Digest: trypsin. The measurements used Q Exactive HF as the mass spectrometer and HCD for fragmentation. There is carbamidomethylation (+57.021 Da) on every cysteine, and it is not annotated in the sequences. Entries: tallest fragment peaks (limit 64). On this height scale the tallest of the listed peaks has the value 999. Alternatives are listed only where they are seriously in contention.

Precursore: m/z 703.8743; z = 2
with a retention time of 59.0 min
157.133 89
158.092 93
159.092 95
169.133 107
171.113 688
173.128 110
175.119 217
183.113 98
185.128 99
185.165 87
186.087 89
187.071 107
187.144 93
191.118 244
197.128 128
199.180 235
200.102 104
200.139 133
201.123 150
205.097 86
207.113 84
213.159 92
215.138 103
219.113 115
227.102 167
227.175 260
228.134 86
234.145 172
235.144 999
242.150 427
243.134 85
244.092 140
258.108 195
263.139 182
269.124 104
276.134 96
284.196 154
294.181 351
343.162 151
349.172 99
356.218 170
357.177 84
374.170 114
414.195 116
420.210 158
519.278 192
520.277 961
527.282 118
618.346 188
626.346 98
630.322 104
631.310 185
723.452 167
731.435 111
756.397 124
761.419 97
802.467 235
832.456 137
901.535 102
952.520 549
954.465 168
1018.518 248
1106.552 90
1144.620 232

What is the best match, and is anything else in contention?
YVGDAVAIVVADSK, probability 0.90 / AVAFGEALQPEFK, probability 0.05
More than one sequence is compatible with the scan.

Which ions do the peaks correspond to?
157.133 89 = ?
158.092 93 = ?
159.092 95 = ?
169.133 107 = ?
171.113 688 = ?
173.128 110 = ?
175.119 217 = ?
183.113 98 = ?
185.128 99 = ?
185.165 87 = ?
186.087 89 = ?
187.071 107 = ?
187.144 93 = ?
191.118 244 = ?
197.128 128 = ?
199.180 235 = ?
200.102 104 = ?
200.139 133 = ?
201.123 150 = ?
205.097 86 = ?
207.113 84 = ?
213.159 92 = ?
215.138 103 = ?
219.113 115 = ?
227.102 167 = ?
227.175 260 = ?
228.134 86 = ?
234.145 172 = y2
235.144 999 = a2
242.150 427 = internal AVA
243.134 85 = ?
244.092 140 = internal GDA
258.108 195 = ?
263.139 182 = b2
269.124 104 = ?
276.134 96 = ?
284.196 154 = internal VAI
294.181 351 = ?
343.162 151 = internal VGDA
349.172 99 = y3
356.218 170 = ?
357.177 84 = internal DAVA
374.170 114 = ?
414.195 116 = ?
420.210 158 = y4
519.278 192 = y5
520.277 961 = ?
527.282 118 = ?
618.346 188 = y6
626.346 98 = ?
630.322 104 = ?
631.310 185 = ?
723.452 167 = ?
731.435 111 = y7
756.397 124 = ?
761.419 97 = ?
802.467 235 = y8
832.456 137 = ?
901.535 102 = y9
952.520 549 = ?
954.465 168 = ?
1018.518 248 = ?
1106.552 90 = ?
1144.620 232 = y12

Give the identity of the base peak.
The signal at m/z 235.144 corresponds to a2, namely the first 2 residues (YV), charge 1+, minus CO.

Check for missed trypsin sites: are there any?
Missed sites: 0.

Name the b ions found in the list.
b2.

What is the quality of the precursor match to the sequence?
With a calculated m/z of 703.8799, the error comes to -8.0 ppm.